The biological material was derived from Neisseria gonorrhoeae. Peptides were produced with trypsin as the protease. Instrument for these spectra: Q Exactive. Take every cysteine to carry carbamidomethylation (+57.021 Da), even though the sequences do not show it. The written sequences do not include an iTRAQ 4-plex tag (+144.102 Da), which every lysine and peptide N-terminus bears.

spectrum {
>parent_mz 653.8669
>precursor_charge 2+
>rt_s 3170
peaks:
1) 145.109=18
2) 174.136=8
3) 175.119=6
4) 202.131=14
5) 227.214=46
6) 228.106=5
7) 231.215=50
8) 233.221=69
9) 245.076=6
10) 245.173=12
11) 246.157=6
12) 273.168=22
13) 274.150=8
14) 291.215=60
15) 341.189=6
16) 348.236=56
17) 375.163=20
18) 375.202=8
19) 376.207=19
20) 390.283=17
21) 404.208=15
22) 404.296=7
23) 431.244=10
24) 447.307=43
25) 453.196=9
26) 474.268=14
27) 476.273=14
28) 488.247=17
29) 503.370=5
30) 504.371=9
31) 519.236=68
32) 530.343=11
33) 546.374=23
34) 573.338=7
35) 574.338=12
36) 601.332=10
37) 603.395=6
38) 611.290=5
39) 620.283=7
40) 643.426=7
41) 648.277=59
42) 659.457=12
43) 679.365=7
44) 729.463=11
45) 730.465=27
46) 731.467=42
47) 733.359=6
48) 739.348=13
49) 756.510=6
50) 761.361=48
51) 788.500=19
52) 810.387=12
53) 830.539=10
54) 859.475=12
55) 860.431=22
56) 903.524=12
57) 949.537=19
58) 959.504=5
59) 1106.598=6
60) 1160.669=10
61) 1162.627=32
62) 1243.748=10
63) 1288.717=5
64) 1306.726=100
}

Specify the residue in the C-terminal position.
Lysine, i.e. K.

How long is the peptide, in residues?
Peptide length = 10 residues.

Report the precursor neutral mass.
From (m/z − 1.00728) × 2 we get 1305.719 Da.

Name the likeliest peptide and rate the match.
GAMDELVVGK
How sure: secure, 99%
Other possibilities: nothing close

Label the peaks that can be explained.
cleaved tag (145.109) | a1 (174.136) | b1 (202.131) | int. DE (245.076) | a2 (245.173) | b2 (273.168) | y1 (291.215) | y2 (348.236) | b3 (404.208) | y3 (447.307) | b4 (519.236) | y4 (546.374) | a5 (620.283) | b5 (648.277) | y5 (659.457) | b6 (761.361) | y6 (788.500) | b7 (860.431) | y7 (903.524) | b8 (959.504) | p (1306.726)

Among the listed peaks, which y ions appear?
y1, y2, y3, y4, y5, y6 and y7.